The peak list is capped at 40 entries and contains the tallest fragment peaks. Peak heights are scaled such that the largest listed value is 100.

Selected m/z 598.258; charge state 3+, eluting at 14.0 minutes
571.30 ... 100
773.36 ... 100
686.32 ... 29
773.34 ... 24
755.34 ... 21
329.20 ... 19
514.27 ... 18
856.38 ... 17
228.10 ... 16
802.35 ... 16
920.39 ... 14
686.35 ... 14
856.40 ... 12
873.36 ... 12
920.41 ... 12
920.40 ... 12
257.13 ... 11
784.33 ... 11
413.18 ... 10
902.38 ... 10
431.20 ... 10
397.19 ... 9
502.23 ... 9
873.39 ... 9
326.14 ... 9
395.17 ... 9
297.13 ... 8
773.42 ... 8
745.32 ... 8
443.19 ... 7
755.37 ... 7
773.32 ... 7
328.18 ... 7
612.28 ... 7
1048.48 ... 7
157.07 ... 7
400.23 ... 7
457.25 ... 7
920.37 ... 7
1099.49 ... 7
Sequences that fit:
- SSAGGAAGADGAM(ox)SDGGGAGPR: very high
Chemical formula: C67H109N25O31S; Calculated mass: 1791.7442 Da; Backbone bonds with an ion: 12 of 21; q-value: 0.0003; Neutral mass: 1791.752 Da
Matched peaks: {"y3": 329.20, "y4": 400.23, "y5": 457.25, "y6": 514.27, "y7": 571.30, "y8": 686.32, "y9": 773.36, "y10": 920.39, "y12": 1048.48, "b6": 431.20, "b7": 502.23, "b10": 745.32, "b11": 802.35, "b12": 873.36, "y9-H2O": 755.34, "y10-CH4SO": 856.40, "y10-H2O": 902.38, "y13-CH4SO": 1099.49, "b2-H2O": 157.07, "b3-H2O": 228.10, "b6-H2O": 413.18, "b9-H2O": 612.28, "b11-H2O": 784.33}

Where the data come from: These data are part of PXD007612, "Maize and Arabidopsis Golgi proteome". The study's record names Arabidopsis thaliana and Zea mays. Digestion was done with trypsin. MS instrument: TripleTOF 5600.